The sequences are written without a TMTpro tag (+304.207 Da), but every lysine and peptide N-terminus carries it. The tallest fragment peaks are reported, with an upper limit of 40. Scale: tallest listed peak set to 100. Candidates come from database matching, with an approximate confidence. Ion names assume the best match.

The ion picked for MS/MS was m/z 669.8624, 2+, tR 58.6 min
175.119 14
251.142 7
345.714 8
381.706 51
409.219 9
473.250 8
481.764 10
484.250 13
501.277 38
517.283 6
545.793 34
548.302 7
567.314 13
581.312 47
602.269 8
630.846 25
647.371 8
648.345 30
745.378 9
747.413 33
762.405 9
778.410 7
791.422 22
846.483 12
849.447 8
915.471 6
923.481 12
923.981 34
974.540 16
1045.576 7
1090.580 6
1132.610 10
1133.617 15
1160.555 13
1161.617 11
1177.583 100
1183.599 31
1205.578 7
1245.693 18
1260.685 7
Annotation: {"y1": 175.12, "y7": 791.42, "b2": 548.30, "b3": 647.37, "b4": 778.41, "b5": 849.45, "y4-NH3": 473.25}
Top hit: QDVMAPAFR 90%
PTMs: only the fixed ones
Molecular formula: C53[13C]7H96N14[15N]2O16S
Error: +1.2 ppm
Share of listed intensity explained: 10%
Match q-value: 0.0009
Protein's organism: Bdellovibrio bacteriovorus
Order not shown by the fragments: Q1-D2, P6-F8
Apparently also in the isolation window: RGEDISAGAVVFPAGTR (3+, m/z 669.70): y5 501.28, y6 648.35, y7 747.41, b4 762.41, y8 846.48, y10 974.54, y11 1045.58, b8 1090.58, y12 1132.61, b9 1161.62, y13 1245.69, b10 1260.69

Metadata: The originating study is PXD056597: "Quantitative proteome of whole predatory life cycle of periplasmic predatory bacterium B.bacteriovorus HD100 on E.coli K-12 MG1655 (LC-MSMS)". The sample originates from Bdellovibrio bacteriovorus HD100. The sample: strain: HD100 and K-12 MG1655; material: cell pellet; genotype: wild type; medium: Ca/HEPES buffer. Digestion: trypsin. Note that the instrument was Orbitrap Fusion Lumos.